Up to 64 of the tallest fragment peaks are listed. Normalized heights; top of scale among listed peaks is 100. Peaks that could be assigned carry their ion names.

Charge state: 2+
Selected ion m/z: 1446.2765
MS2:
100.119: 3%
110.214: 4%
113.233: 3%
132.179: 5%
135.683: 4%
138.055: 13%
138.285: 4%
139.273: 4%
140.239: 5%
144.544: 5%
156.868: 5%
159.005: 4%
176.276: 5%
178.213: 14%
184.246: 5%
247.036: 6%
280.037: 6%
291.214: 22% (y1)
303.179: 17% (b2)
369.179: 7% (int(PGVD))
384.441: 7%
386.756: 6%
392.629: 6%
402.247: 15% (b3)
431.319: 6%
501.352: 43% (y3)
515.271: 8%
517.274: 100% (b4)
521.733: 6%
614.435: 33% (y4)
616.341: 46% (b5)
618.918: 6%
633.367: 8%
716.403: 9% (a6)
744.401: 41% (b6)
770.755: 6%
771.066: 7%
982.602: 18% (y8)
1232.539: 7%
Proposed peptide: (itraq4)-ASVDVQPLSPETPVEESPGVDLPLK(itraq4) (prob. 0.90)
Mods: an iTRAQ 4-plex tag on the N-terminus and an iTRAQ 4-plex tag on K25; Molecular formula: C123[13C]6H211N29[15N]2O43; Monoisotopic mass: 2890.5419 Da; Explained intensity: 68%; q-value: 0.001; Organism: Mus musculus; Precursor neutral mass: 2890.538 Da; Order not fixed by the main ion series: A1-S2, P7-S17, P18-D21, P23-L24

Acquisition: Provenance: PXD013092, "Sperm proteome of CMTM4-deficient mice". Sample source (organism): Mus musculus. Recorded for this sample: material: sperm; itraq mix: Cmtm4 knockout and wild type. The peptides come from proteins digested with trypsin. Run on Q Exactive.